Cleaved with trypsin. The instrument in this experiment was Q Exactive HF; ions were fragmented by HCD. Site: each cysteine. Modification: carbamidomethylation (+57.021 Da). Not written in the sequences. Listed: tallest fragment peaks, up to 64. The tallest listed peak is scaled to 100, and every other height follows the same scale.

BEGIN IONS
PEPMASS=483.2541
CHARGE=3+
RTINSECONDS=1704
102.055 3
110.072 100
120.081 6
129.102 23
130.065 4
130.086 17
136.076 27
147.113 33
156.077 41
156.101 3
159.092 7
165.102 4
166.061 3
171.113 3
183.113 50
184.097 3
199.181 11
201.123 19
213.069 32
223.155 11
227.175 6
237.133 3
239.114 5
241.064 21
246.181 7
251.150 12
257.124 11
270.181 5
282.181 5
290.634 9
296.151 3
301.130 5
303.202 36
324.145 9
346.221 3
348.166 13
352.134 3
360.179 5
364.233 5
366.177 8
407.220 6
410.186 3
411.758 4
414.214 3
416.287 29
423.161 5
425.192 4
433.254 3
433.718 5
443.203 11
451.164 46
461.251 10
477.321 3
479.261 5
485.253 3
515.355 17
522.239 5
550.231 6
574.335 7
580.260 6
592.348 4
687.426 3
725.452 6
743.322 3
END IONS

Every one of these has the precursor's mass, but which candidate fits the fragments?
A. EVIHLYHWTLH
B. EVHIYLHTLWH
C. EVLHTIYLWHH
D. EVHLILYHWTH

Selected: D, EVHLILYHWTH. Matched b and y ions by option: 4 for A, 4 for B, 3 for C and 10 for D.

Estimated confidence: 99%
Fragment ions: y1 +H (156.077), y2 +T (257.124), y3 +W (443.203), y4 +H (580.260), y4 2+ (290.634), y5 +Y (743.322), y7 2+ +IL (485.253), b3 +EVH (366.177), b4 +L (479.261), b5 +I (592.348), y2-H2O (239.114), y3-H2O (425.192), b3-H2O (348.166), b4-H2O (461.251), b5-H2O (574.335), a1 (102.055), a2 (201.123), internal HLI (364.233), internal LYH (414.214), internal HLIL (477.321), Imm-H (110.072), Imm-Y (136.076), Imm-W (159.092)